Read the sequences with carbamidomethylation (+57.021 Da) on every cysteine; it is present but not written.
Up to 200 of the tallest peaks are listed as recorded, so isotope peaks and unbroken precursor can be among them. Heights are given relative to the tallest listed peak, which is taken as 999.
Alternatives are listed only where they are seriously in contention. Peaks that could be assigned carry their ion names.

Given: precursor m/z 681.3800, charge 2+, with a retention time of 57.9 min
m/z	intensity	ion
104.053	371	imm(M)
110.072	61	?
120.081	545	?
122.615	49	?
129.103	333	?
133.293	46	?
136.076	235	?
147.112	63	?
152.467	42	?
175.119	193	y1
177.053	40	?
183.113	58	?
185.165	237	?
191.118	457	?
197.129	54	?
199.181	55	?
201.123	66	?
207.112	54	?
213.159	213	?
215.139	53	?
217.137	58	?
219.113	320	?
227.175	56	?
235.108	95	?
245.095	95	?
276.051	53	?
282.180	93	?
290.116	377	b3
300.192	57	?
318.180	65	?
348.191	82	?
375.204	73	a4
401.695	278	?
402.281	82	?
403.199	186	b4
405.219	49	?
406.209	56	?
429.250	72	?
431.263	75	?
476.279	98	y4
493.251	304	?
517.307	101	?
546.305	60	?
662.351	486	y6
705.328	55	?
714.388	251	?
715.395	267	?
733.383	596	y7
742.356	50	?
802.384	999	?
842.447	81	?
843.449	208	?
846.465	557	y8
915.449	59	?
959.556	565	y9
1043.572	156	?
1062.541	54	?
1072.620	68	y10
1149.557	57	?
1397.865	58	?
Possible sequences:
  TGMILLAGEITSR (very high)
Chemical formula: C58H104N16O19S; Mass error: +5.1 ppm; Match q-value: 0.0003; Neutral mass: 1360.745 Da; Order not shown by the fragments: T1-M3, G8-E9, I10-S12
Looks chimeric with: VLSFIPPDGNFR (2+), giving 213.159 (b2), 300.192 (b3), 493.251 (y4), 705.328 (y6), 802.384 (y7), 1062.541 (y9)

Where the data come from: Organism: Homo sapiens. Sample details: run type: fraction series; material: kidney cortex biopsy, pooled; fraction: gel slice 14. Proteolysis: trypsin. Analysis was carried out on Q Exactive HF.